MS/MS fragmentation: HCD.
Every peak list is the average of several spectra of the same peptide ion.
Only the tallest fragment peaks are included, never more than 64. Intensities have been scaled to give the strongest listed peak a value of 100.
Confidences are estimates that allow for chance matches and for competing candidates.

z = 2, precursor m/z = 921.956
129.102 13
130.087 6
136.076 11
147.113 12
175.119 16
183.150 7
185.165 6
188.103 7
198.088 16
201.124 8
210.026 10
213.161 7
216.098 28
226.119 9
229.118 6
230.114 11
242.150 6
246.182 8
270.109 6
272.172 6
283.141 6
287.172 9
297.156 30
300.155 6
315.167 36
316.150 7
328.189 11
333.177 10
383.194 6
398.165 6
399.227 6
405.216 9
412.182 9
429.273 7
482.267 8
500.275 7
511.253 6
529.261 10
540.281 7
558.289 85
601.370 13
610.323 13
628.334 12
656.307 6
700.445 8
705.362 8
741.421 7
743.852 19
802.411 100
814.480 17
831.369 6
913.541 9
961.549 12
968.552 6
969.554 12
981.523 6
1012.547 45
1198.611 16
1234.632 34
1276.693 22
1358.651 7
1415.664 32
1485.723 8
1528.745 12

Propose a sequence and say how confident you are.
NTVIGC[+57.0215]GEPIPFPQGEK
Confidence: 0.99
Also possible: nothing close

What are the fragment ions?
129.102: y1-18 | 130.087: y1-17 | 147.113: y1 | 185.165: internal VI-28 | 188.103: a2 | 198.088: b2-18 | 201.124: internal TV | 213.161: internal VI | 216.098: b2 | 226.119: internal PQ | 283.141: internal PQG | 287.172: a3 | 297.156: b3-18 | 315.167: b3 | 316.150: y3-17 | 333.177: y3 | 412.182: internal PQGE | 540.281: y5-18 | 558.289: y5 | 656.307: internal PFPQGE | 705.362: y6 | 802.411: y7 | 831.369: b8 | 1012.547: y9 | 1198.611: y11 | 1358.651: y12 | 1415.664: y13 | 1528.745: y14